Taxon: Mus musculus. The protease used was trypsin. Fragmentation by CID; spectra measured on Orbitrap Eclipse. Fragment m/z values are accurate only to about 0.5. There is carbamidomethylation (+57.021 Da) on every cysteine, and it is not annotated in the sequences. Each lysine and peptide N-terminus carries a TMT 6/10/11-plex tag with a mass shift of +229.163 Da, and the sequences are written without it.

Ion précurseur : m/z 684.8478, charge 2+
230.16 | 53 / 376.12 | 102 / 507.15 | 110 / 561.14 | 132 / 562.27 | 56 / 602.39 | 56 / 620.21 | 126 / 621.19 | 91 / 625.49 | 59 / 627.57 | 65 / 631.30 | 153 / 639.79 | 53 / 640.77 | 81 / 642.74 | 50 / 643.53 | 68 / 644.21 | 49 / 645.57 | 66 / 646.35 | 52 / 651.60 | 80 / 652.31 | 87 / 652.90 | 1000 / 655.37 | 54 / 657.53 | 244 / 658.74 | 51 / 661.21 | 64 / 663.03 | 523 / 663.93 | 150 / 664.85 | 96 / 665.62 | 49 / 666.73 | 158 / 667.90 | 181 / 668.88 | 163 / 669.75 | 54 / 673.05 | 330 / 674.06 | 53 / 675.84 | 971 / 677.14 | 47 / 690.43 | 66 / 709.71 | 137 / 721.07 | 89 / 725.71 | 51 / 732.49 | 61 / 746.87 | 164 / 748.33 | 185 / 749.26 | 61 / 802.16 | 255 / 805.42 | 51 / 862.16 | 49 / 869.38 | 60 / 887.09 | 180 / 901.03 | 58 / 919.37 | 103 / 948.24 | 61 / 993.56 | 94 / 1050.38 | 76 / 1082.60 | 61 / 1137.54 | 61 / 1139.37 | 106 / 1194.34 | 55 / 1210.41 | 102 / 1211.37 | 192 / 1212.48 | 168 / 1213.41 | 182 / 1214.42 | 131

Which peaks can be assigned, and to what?
b3+ = 507.15, b4-H2O+ = 602.39, b4+ = 620.21, p-H2O++ = 675.84, b5+ = 748.33, b6+ = 805.42, b7+ = 919.37, b8+ = 1050.38, y10+ = 1082.60, b9+ = 1137.54, b10+ = 1194.34

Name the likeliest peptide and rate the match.
GGYLQGNMSGR
P(correct): 0.99

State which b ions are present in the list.
b3, b4, b5, b6, b7, b8, b9 and b10.

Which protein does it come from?
Cystine/glutamate transporter (Slc7a11, Q9WTR6), residues 13 to 23.

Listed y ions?
y10.

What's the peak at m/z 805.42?
m/z 805.42 represents b6+, namely the first 6 residues (GGYLQG), charge 1+.